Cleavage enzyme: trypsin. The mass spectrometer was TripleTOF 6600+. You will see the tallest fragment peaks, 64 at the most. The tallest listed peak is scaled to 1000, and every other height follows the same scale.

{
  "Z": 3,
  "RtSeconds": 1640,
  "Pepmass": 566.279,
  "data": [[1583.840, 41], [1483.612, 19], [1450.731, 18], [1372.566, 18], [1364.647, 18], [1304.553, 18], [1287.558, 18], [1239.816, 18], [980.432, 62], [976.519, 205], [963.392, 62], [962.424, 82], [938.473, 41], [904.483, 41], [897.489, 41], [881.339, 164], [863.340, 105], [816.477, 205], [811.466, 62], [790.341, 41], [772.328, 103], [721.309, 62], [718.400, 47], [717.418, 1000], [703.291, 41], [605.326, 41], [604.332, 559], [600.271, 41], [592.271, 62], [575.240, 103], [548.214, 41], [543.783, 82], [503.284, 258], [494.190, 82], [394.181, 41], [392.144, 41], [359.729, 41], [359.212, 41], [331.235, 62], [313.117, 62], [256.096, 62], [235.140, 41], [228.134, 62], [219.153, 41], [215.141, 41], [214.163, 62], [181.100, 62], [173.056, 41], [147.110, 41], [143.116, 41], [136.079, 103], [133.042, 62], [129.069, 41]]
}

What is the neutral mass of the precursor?
The m/z less the proton mass (1.00728), all multiplied by 3, is 1695.815 Da.

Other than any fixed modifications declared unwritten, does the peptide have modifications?
Yes, namely carbamidomethylation on C8.

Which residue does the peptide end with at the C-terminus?
K (lysine).

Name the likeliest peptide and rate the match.
DGTGYVQC(cam)VLTGDLAK [near certain]

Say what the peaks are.
717.418 -> y7; 604.332 -> y6; 503.284 -> y5; 816.477 -> y8; 976.519 -> y9; 881.339 -> b8; 863.340 -> b8-H2O; 494.190 -> b5; 543.783 -> y10-H2O^2; 133.042 -> Imm-C(cam); 228.134 -> int. VQ; 256.096 -> b3-H2O; 313.117 -> b4-H2O; 331.235 -> y3; 721.309 -> b7; 963.392 -> b9-NH3; 173.056 -> b2; 215.141 -> int. LT; 359.212 -> y7^2

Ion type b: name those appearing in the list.
b2, b5, b7 and b8.

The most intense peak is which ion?
At m/z 717.418 the ion is y7, which denotes the last 7 residues (LTGDLAK), charge 1+.

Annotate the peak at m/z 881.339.
m/z 881.339 is due to b8, that is, the first 8 residues (DGTGYVQC), charge 1+.

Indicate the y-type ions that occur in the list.
y3, y5, y6, y7, y8 and y9.